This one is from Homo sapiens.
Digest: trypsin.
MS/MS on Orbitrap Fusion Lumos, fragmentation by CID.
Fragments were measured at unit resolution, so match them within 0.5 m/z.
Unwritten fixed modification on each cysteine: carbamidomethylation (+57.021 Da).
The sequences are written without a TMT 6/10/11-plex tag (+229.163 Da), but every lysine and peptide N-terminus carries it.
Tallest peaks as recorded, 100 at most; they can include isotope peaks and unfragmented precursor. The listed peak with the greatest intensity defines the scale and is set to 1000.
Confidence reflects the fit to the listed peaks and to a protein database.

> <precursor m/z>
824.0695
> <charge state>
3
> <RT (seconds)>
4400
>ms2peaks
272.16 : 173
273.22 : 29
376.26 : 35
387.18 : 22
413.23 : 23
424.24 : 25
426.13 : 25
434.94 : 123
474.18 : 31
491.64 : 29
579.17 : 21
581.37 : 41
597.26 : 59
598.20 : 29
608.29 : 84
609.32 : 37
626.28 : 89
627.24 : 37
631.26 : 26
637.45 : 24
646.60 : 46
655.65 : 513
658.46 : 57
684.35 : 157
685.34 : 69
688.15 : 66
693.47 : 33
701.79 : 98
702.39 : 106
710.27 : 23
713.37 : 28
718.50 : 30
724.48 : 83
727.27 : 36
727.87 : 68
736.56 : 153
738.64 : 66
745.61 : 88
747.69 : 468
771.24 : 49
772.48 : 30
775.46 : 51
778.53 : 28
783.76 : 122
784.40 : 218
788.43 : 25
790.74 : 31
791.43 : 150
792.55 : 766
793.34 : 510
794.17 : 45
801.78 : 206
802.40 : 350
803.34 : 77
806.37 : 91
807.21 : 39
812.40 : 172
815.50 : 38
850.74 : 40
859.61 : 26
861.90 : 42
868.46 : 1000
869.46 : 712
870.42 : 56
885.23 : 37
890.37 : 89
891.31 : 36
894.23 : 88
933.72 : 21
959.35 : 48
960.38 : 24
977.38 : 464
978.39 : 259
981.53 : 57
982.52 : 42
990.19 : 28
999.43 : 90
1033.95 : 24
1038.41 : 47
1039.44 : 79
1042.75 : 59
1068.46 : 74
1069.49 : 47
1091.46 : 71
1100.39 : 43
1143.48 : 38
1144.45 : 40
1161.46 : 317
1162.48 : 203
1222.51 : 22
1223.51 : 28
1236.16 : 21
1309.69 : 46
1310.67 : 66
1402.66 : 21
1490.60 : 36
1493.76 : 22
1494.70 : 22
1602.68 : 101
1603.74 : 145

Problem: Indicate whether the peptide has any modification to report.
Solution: Nope.

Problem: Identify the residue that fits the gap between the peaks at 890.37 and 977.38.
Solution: Gap 87.01: serine (S), residue mass 87.03.

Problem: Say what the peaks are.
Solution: y2 = 272.16; y3 = 387.18; y4 = 474.18; y6 = 684.35; y8 = 868.46; y8++ = 434.94; y9 = 981.53; y10 = 1068.46; y13 = 1309.69; y13++ = 655.65; y15 = 1493.76; y15++ = 747.69; b5 = 631.26; b8 = 890.37; b9 = 977.38; b11 = 1161.46; b13++ = 658.46; b14 = 1402.66; b14++ = 701.79; b15++ = 745.61; b16 = 1602.68; b16++ = 801.78; b18++ = 894.23; b9-H2O = 959.35; b11-H2O = 1143.48; b15-H2O++ = 736.56; y21++ or b20++ = 999.43; y6 M+1 = 685.34; y8 M+1 = 869.46; b8 M+1 = 891.31; b9-H2O M+1 = 960.38; b9 M+1 = 978.39; y9 M+1 = 982.52; y10 M+1 = 1069.49; b11 M+1 = 1162.48; y15 M+1 = 1494.70

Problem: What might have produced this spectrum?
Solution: ADGGTGDSSPSPGSSLPSPLSDPR
Confidence in the match: 99%

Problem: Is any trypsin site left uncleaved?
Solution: No site was missed.

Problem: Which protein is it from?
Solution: Protein bicaudal D homolog 2 (BICD2, Q8TD16), residues 598 to 621.

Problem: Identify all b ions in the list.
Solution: b5, b8, b9, b11, b13, b14, b15, b16 and b18.

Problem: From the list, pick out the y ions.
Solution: y2, y3, y4, y6, y8, y9, y10, y13 and y15.